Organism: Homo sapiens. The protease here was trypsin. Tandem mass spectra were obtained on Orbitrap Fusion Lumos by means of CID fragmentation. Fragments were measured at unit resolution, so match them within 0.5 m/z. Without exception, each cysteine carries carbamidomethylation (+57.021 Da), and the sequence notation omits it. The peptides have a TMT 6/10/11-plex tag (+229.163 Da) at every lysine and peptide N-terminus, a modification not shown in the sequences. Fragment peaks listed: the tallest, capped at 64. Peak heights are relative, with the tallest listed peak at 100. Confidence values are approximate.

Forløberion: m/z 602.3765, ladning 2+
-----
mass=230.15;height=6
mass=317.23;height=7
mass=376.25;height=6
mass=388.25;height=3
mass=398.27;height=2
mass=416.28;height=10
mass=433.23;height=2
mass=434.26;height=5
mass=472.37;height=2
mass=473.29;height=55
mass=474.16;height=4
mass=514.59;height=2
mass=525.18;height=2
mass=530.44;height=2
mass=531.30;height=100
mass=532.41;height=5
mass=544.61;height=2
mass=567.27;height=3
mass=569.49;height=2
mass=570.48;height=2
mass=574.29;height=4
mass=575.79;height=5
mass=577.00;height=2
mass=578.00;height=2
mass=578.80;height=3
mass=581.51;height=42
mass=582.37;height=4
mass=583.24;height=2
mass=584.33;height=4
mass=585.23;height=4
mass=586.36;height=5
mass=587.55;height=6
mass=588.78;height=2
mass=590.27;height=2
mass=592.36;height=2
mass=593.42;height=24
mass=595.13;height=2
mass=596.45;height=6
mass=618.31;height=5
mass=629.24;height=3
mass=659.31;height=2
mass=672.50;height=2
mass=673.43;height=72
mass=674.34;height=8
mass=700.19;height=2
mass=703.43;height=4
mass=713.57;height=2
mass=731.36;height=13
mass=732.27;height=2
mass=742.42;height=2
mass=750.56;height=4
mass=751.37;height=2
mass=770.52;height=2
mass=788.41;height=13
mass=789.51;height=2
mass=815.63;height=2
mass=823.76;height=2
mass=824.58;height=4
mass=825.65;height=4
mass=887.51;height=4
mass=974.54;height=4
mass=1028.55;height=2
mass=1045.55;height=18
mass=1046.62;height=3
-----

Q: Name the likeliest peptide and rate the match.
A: SVDSIPK
Match confidence: firm

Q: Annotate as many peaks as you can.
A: 317.23 b1, 376.25 y1, 388.25 a2, 416.28 b2, 473.29 y2, 474.16 y2 iso1, 531.30 b3, 532.41 b3 iso1, 586.36 y3, 593.42 precursor-H2O^2, 618.31 b4, 673.43 y4, 674.34 y4 iso1, 703.43 a5, 731.36 b5, 732.27 b5 iso1, 788.41 y5, 789.51 y5 iso1, 887.51 y6

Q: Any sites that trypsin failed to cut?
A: Zero missed sites.